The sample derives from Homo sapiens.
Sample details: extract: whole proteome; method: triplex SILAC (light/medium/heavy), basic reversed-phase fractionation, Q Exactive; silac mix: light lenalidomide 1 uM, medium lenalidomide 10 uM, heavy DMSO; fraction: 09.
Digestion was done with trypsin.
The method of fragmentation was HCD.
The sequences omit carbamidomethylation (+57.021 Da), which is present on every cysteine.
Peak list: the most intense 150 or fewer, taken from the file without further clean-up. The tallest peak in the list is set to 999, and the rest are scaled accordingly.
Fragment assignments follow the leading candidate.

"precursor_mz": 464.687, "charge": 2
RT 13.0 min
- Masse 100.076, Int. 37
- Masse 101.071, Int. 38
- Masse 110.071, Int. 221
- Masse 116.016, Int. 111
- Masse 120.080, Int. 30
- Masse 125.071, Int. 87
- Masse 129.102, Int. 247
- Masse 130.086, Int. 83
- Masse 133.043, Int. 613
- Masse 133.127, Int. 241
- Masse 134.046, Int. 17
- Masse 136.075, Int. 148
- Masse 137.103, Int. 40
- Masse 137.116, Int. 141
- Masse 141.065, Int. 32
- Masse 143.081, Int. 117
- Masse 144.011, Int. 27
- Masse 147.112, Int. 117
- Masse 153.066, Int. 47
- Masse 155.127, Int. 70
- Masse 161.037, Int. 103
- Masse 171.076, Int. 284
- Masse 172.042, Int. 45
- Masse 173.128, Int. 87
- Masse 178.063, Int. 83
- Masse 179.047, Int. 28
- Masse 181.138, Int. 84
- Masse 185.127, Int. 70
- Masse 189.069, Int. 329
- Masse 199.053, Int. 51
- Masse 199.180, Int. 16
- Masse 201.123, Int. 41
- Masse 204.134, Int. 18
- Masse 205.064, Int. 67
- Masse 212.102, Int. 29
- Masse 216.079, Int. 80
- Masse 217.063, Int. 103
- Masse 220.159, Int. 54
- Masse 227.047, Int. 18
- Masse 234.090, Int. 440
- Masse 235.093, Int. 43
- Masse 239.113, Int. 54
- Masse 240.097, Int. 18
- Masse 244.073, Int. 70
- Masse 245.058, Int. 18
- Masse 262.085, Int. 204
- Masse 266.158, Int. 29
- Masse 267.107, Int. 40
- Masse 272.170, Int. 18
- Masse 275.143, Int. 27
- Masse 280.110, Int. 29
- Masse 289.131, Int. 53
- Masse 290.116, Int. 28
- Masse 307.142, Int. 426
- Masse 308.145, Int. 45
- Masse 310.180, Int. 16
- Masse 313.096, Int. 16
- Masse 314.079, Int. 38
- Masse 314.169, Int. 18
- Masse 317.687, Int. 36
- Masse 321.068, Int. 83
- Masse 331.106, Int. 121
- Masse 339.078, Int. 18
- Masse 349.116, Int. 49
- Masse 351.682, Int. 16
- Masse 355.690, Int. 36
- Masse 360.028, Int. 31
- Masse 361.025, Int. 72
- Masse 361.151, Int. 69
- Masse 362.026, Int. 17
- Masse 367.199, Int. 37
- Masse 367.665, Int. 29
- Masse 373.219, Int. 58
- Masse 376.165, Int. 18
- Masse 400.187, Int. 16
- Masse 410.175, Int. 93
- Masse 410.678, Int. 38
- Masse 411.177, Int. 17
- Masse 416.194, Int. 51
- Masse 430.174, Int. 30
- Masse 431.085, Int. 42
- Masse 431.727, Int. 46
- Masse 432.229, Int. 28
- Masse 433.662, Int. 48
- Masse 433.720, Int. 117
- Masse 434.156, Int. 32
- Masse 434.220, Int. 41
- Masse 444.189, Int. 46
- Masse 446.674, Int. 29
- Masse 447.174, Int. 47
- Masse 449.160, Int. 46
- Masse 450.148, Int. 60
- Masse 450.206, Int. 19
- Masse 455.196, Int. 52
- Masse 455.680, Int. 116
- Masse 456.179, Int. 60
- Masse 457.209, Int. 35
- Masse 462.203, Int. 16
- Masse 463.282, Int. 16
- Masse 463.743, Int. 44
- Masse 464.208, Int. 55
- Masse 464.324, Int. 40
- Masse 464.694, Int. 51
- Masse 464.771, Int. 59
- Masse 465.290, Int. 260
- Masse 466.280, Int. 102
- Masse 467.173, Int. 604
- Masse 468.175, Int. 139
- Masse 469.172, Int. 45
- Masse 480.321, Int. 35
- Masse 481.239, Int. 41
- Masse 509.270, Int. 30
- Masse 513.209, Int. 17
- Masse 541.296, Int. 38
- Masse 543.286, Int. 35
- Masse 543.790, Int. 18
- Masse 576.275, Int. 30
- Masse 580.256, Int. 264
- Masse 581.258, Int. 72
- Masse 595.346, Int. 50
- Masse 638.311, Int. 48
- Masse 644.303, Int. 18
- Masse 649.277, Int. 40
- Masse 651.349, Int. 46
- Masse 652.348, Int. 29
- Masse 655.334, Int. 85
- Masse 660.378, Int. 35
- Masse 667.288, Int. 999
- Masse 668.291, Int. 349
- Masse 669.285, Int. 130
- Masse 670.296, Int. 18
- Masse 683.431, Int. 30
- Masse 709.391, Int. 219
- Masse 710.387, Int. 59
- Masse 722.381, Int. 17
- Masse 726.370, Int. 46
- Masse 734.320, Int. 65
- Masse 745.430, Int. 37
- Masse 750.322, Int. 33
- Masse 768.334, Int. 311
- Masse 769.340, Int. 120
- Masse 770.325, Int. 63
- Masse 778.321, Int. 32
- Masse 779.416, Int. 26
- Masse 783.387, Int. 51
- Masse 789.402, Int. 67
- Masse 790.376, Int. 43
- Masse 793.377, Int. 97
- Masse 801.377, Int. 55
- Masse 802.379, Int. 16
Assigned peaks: 129.102 y1-H2O+; 130.086 y1-NH3+; 133.043 a1+; 134.046 a1+ M+1; 147.112 y1+; 173.128 int. SL-CO; 201.123 int. SL; 234.090 a2+; 235.093 a2+ M+1; 244.073 b2-H2O+; 262.085 b2+; 289.131 y2-H2O+; 290.116 y2-NH3+; 307.142 y2+; 308.145 y2+ M+1; 321.068 int. CC; 331.106 b3-H2O+; 349.116 b3+; 361.151 int. SLC; 444.189 b4-H2O+; 449.160 y3-H2O+; 450.148 y3-NH3+; 455.680 parent-H2O++; 456.179 parent-H2O++ M+1; 462.203 b4+; 467.173 y3+; 468.175 y3+ M+1; 580.256 y4+; 581.258 y4+ M+1; 649.277 y5-H2O+; 667.288 y5+; 668.291 y5+ M+1; 750.322 y6-H2O+; 768.334 y6+; 769.340 y6+ M+1
Shortlist: {"CTSLCCK": "99%"}
Formula: C34H61N11O13S3 | Calculated monoisotopic mass: 927.3612 Da | Explained intensity: 48% | Bond coverage: 6 of 6 | Organism: Homo sapiens | Measured neutral mass: 927.359 Da | Stretches of unproven order: none